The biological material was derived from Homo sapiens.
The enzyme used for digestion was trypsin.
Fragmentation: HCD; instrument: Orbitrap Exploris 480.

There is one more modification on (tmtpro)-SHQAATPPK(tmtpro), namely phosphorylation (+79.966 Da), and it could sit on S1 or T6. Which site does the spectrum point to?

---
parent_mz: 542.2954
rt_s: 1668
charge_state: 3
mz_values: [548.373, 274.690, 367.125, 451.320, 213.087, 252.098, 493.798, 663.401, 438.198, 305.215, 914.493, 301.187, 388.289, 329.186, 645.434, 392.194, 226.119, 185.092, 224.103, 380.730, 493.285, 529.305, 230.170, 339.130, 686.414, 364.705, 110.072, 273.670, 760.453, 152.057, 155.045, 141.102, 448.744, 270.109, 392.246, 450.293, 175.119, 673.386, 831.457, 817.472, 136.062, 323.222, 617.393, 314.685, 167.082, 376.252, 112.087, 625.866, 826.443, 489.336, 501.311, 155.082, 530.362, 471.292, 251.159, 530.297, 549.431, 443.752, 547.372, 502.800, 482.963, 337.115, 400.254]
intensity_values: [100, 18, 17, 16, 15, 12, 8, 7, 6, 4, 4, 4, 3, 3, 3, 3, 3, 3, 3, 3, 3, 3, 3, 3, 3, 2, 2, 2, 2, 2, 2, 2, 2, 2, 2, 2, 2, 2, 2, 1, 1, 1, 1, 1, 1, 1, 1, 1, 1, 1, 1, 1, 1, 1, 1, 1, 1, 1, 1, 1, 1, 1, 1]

Localization to T6 is in line with b3^2 at 329.186, b4^2 at 364.705 and b2 at 529.305; localization to S1 is not. T6 is the modified position, so the peptide reads (tmtpro)-SHQAAT(ph)PPK(tmtpro).

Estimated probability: 0.99
Assignments: H immonium (110.07); y2^2 (274.69); intact tag (305.22); b3^2 (329.19); b4^2 (364.71); b1 (392.25); y5-H3PO4^2 (400.25); y1 (451.32); a2 (501.31); b2 (529.31); y2-H2O (530.36); y2 (548.37); y4 (826.44)